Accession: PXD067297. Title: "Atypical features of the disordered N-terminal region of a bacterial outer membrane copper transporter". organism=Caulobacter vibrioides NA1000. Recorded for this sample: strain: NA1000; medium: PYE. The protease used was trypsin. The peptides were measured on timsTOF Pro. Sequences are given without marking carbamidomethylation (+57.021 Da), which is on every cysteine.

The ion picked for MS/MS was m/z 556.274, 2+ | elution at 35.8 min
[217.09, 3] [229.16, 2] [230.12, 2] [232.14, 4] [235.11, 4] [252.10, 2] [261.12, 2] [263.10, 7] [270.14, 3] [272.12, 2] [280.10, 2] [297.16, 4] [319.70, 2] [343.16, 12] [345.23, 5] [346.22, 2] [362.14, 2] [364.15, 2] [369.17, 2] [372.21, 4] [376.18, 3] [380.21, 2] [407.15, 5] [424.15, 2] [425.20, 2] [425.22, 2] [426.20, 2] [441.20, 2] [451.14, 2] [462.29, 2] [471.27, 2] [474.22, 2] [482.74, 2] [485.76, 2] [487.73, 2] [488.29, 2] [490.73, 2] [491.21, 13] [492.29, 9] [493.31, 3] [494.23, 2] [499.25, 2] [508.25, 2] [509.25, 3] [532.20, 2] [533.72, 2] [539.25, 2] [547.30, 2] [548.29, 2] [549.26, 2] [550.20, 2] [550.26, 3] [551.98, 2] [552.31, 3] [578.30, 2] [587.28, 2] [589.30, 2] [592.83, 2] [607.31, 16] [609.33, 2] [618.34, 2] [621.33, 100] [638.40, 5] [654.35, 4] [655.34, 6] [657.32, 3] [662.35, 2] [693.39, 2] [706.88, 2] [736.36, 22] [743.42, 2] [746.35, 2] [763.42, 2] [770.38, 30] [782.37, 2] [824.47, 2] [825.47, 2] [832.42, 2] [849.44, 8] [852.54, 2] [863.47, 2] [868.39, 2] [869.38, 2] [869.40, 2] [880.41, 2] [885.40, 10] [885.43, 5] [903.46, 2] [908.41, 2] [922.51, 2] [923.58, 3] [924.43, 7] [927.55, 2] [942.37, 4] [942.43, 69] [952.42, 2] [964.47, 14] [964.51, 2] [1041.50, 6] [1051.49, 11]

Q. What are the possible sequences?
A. FDLDPVYSR (prob. 98%)

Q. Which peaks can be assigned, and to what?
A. 235.11 = a_2, 263.10 = b_2, 376.18 = b_3, 425.20 = y_3, 425.22 = y_7++, 474.22 = y_8-NH3++, 482.74 = y_8++, 491.21 = b_4, 621.33 = y_5, 736.36 = y_6, 832.42 = y_7-NH3, 849.44 = y_7, 964.47 = y_8

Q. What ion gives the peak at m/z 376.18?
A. m/z 376.18 represents b_3, namely the first 3 residues (FDL), charge 1+.

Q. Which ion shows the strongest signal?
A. The signal at m/z 621.33 corresponds to y_5, namely the last 5 residues (PVYSR), charge 1+.

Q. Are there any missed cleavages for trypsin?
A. Zero.